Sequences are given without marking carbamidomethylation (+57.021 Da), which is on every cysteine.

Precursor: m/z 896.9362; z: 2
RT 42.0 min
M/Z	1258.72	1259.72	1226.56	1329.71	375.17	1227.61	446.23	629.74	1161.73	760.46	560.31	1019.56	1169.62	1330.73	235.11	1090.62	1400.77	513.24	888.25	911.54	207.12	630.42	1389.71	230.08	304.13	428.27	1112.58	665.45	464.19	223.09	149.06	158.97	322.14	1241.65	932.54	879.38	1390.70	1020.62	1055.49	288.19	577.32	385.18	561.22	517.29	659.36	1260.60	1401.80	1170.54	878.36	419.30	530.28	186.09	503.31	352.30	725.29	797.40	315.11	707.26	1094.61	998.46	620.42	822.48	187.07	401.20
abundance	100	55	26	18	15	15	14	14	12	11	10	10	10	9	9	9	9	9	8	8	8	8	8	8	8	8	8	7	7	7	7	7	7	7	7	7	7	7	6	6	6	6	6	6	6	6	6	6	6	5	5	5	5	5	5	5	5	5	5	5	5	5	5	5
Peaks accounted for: 207.12 -> a2, 235.11 -> b2, 304.13 -> b3-H2O, 322.14 -> b3, 375.17 -> b4-H2O, 446.23 -> b5-H2O, 464.19 -> b5, 517.29 -> b6-H2O, 629.74 -> y12++, 665.45 -> y13++, 760.46 -> y6, 888.25 -> precursor-H2O++, 932.54 -> y8, 1019.56 -> y9, 1020.62 -> y9 iso1, 1090.62 -> y10, 1161.73 -> y11, 1241.65 -> y12-NH3, 1258.72 -> y12, 1259.72 -> y12 iso1, 1329.71 -> y13, 1330.73 -> y13 iso1, 1400.77 -> y14, 1401.80 -> y14 iso1
Proposed sequence: SFSAAAPAASGDFSHITR
Conf.: 0.99
Modified residues: none | Elemental formula: C78H117N23O26 | Mass error: +2.1 ppm | Matched intensity: 56% | Source protein: RESC1/2 CYTH-like domain-containing protein (28H13.250, Q586X1) | Position in protein: 34-51 | Taxon: Trypanosoma brucei | Observed mass: 1791.858 Da | Cleavage: one end was not made by the enzyme | Order taken from the database: S1-F2, G11-D12, F13-R18

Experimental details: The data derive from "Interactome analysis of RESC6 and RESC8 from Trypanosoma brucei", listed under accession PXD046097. The origin of the sample is Trypanosoma brucei. Recorded for this sample: strain: procyclic form 29-13; material: mitochondrial extract; extract: streptavidin pulldown of biotinylated proteins; genotype: RESC6-TurboID, RESC14 RNAi. The protein sample was treated with trypsin for digestion. Data were collected with HCD fragmentation on Orbitrap Fusion Lumos. Fragment tolerance: 0.5 m/z.